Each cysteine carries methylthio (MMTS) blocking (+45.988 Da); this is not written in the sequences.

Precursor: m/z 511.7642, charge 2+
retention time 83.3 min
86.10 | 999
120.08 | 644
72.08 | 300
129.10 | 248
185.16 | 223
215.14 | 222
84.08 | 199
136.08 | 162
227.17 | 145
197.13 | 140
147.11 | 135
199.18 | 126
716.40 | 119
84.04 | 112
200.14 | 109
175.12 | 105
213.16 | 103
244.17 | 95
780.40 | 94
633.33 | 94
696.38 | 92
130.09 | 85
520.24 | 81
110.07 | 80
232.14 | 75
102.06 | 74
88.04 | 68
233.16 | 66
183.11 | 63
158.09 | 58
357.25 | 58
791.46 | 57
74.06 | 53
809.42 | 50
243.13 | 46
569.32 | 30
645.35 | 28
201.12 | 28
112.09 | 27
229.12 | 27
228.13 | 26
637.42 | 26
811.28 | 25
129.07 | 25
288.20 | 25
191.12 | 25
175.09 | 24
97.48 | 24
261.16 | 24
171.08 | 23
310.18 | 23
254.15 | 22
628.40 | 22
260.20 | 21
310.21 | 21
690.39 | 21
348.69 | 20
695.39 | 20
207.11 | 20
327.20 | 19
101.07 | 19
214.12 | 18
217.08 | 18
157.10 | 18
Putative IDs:
1. EIFLEM[Oxidation]PK (prob. 0.98)
Modifications: oxidation on M6
Formula: C47H75N9O14S
Error: -1.5 ppm
Explained intensity: 55%
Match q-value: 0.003
Species: Saccharomyces cerevisiae
What each peak is: 84.04 -> imm. E-H2O; 84.08 -> imm. K-NH3; 86.10 -> imm. L/I; 102.06 -> a1+; 120.08 -> imm. F; 129.10 -> y1-H2O+; 130.09 -> y1-NH3+; 147.11 -> y1+; 215.14 -> a2+; 233.16 -> IF-CO internal; 243.13 -> b2+; 244.17 -> y2+; 261.16 -> IF internal; 327.20 -> y3-CH4SO+; 520.24 -> y4+; 633.33 -> y5+; 716.40 -> y6-CH4SO+; 780.40 -> y6+

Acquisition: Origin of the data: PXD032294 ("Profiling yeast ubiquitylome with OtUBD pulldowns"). The sample material stems from Saccharomyces cerevisiae. Proteolysis: trypsin. Instrument of acquisition: Q Exactive.